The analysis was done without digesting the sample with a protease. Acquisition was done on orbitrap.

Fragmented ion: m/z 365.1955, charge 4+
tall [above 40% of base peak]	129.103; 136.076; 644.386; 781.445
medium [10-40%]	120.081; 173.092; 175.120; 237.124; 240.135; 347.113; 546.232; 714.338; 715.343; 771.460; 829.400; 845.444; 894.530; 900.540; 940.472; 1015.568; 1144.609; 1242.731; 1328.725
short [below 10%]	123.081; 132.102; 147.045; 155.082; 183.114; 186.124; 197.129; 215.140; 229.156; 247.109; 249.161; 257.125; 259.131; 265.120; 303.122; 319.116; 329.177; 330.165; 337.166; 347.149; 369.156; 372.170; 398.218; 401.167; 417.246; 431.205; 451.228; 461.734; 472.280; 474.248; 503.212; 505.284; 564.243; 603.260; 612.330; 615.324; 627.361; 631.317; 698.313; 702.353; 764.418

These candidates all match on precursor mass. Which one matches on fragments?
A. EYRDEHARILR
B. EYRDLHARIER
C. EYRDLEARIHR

EYRDLHARIER, labeled B. Compare the matched b and y ions: 6 for A, 8 for B and 6 for C.

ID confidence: 99%
Marked peaks:
ion	m/z
imm(Y)	136.08
y_1	175.12
a_2	265.12
b_5-H2O++	330.17
y_3	417.25
b_3-H2O	431.21
y_8++	505.28
b_4-H2O	546.23
b_4	564.24
y_5-NH3	627.36
y_5	644.39
y_6-NH3	764.42
y_6	781.45
y_7	894.53
y_10	1328.73